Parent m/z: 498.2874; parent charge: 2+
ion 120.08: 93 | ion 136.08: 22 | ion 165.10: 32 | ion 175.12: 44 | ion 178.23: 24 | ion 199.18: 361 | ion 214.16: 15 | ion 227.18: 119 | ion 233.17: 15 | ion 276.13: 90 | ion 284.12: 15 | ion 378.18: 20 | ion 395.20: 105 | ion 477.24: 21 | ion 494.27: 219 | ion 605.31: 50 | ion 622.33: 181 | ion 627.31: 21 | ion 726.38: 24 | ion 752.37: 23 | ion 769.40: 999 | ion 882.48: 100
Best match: LIFQVGYR [very strong, 99%]
Bond coverage: 6 of 7
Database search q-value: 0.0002
Assigned peaks: [(175.12, "y1+"), (395.20, "y3+"), (494.27, "y4+"), (622.33, "y5+"), (769.40, "y6+"), (882.48, "y7+"), (227.18, "b2+"), (378.18, "y3-NH3+"), (477.24, "y4-NH3+"), (605.31, "y5-NH3+"), (752.37, "y6-NH3+"), (199.18, "a2+"), (276.13, "int. FQ"), (120.08, "Imm-F"), (136.08, "Imm-Y")]

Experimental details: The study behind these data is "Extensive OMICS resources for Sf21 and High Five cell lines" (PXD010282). The study's record names Spodoptera frugiperda and Trichoplusia ni. The sample: strain: High Five; material: cells; extract: tryptic peptides, high pH reversed-phase prefractionated; method: MaxQuant Andromeda peak list, HCD FTMS. Peptides were generated by digestion with trypsin. The peak lists were processed by MaxQuant, which moves fragments of known charge to their 1+ m/z.